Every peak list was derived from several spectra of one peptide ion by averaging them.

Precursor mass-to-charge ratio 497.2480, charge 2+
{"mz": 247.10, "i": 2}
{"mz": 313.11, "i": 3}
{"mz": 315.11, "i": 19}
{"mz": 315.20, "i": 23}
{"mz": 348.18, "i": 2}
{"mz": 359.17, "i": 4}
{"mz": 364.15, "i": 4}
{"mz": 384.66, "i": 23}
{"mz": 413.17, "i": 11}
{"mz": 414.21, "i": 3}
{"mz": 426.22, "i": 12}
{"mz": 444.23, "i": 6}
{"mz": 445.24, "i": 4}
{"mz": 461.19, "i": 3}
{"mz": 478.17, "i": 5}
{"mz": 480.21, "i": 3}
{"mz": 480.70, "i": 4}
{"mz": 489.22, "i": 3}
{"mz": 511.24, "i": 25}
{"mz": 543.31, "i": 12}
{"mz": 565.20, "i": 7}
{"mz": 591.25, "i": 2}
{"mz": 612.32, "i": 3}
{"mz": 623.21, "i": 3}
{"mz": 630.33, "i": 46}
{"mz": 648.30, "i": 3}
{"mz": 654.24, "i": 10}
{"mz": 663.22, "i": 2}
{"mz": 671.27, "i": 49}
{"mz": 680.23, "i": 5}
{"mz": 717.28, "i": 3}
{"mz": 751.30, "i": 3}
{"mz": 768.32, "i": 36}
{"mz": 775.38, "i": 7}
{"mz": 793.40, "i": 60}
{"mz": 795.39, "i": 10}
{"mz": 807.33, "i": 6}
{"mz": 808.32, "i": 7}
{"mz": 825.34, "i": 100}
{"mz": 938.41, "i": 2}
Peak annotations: 315.20 [y3], 364.15 [b3], 426.22 [y4-H2O], 444.23 [y4], 543.31 [y5], 612.32 [y6-H2O], 630.33 [y6], 775.38 [y7-H2O], 793.40 [y7]
Sequences that fit:
  AEYSVEPAK, probability 0.99
Chemical formula: C44H68N10O16; Matched intensity: 32%; Order taken from the database: A1-E2, P7-K9

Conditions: The sample is from Zea mays. MS2 fragmentation method: CID.